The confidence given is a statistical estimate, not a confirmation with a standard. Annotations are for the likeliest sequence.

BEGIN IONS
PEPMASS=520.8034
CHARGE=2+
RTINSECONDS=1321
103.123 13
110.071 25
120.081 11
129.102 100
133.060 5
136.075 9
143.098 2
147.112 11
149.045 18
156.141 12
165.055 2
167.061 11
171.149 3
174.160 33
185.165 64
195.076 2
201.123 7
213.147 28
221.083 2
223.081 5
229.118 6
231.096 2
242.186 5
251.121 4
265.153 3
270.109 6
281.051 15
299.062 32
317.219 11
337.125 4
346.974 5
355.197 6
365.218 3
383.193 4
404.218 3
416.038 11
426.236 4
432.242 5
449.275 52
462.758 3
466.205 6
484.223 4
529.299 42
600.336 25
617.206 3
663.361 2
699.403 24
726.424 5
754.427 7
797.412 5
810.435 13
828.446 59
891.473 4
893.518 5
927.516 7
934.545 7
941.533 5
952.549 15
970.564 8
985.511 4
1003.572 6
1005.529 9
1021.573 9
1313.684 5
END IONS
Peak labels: {"147.112": "y1 +K", "317.219": "y3 +GI", "432.242": "y4 +D", "529.299": "y5 +P", "265.153": "y5^2+", "600.336": "y6 +A", "699.403": "y7 +V", "828.446": "y8 +E", "927.516": "y9 +V", "129.102": "y1-18", "242.186": "y2-18", "810.435": "y8-18", "185.165": "a2", "270.109": "PDG internal", "383.193": "VAPD internal"}
Match: LVEVAPDGIK
Conf.: 99%
Modifications: none; Monoisotopic mass: 1039.5914 Da; Error: +0.9 ppm; Matched intensity: 46%; Stretches of unproven order: G8-I9

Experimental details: The digestion used trypsin.